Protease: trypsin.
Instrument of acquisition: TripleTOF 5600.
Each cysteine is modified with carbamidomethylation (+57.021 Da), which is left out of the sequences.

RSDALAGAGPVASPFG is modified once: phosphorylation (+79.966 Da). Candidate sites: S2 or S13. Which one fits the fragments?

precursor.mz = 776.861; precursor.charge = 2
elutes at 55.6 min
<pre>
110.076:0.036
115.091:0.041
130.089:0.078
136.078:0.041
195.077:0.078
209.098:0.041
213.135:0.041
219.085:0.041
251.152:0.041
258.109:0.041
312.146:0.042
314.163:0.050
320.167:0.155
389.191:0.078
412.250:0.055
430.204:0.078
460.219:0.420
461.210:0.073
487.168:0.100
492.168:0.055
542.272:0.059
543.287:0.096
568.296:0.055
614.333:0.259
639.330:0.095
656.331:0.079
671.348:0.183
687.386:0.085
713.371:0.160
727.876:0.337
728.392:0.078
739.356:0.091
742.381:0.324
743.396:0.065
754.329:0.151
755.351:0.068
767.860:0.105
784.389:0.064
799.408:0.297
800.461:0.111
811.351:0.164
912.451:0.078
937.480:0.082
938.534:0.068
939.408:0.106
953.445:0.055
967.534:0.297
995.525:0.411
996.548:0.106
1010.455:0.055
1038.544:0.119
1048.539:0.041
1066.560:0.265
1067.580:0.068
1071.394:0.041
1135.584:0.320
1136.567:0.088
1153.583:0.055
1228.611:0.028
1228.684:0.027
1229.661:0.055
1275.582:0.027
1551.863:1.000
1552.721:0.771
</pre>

S13 is the site: RSDALAGAGPVAS(+79.97)PFG. b8 at 742.381, b9 at 799.408 and b11 at 995.525 can be matched with the modification on S13, but not with it on S2.

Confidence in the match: secure, 99%
Ion assignments: 430.20: b4, 460.22: y5-H3PO4, 487.17: y4, 543.29: b5, 568.30: b13-H3PO4++, 614.33: b6, 656.33: y7-H3PO4, 671.35: b7, 713.37: y8-H3PO4, 727.88: precursor-H3PO4++, 739.36: b15++, 742.38: b8, 754.33: y7, 767.86: precursor-H2O++, 784.39: y9-H3PO4, 799.41: b9, 811.35: y8, 912.45: y11-H3PO4, 939.41: y10, 967.53: a11, 995.53: b11, 1048.54: b12-H2O, 1066.56: b12, 1135.58: b13-H3PO4, 1552.72: precursor